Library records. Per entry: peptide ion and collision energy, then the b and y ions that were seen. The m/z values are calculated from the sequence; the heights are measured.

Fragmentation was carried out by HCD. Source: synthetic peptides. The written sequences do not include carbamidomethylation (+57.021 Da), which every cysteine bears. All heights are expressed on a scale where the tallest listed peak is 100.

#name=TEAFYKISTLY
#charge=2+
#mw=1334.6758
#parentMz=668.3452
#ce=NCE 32
Product m/z|Abundance|label
231.098|100|b(2)
182.081|46|y(1)
302.135|42|b(3)
853.445|20|b(7)
887.487|15|y(7)
295.165|14|y(2)
724.424|13|y(6)
449.203|10|b(4)
1105.593|10|y(9)
1034.556|8|y(8)
1041.525|8|b(9)
612.266|7|b(5)
940.477|6|b(8)
1154.609|2|b(10)
483.245|1|y(4)
596.329|1|y(5)

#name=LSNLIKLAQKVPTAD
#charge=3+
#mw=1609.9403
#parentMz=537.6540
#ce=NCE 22
Product m/z|Abundance|label
705.919|100|y(13)(2+)
749.435|73|y(14)(2+)
592.356|32|y(11)(2+)
201.123|27|b(2)
648.898|20|y(12)(2+)
134.045|14|y(1)
739.459|13|b(14)(2+)
403.182|11|y(4)
535.814|8|y(10)(2+)
703.940|8|b(13)(2+)
315.166|7|b(3)
428.250|7|b(4)
205.082|6|y(2)
604.890|5|b(11)(2+)
758.404|5|y(7)
541.334|3|b(5)
630.346|3|y(6)
829.441|3|y(8)
415.224|2|y(8)(2+)
427.279|2|b(8)(2+)
502.251|2|y(5)
782.513|2|b(7)
942.525|2|y(9)
379.706|1|y(7)(2+)
391.760|1|b(7)(2+)
471.766|1|y(9)(2+)
555.356|1|b(10)(2+)
653.416|1|b(12)(2+)
669.429|1|b(6)

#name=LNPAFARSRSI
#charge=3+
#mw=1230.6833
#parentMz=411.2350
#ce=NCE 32
Product m/z|Abundance|label
502.785|100|y(9)(2+)
454.259|17|y(8)(2+)
559.807|17|y(10)(2+)
228.134|8|b(2)
132.102|7|y(1)
418.741|6|y(7)(2+)
462.267|3|y(4)
219.134|2|y(2)
543.293|2|b(5)
345.206|1|y(6)(2+)

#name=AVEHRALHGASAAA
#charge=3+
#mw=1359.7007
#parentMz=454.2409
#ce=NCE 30
Product m/z|Abundance|label
565.297|100|b(11)(2+)
521.781|68|b(10)(2+)
600.815|68|b(12)(2+)
486.262|40|b(9)(2+)
636.334|31|b(13)(2+)
457.751|27|b(8)(2+)
161.092|25|y(2)
777.437|12|b(7)
171.113|5|b(2)
914.495|5|b(8)
593.315|4|b(5)
437.214|3|b(4)
664.353|3|b(6)
595.805|1|y(12)(2+)
971.517|1|b(9)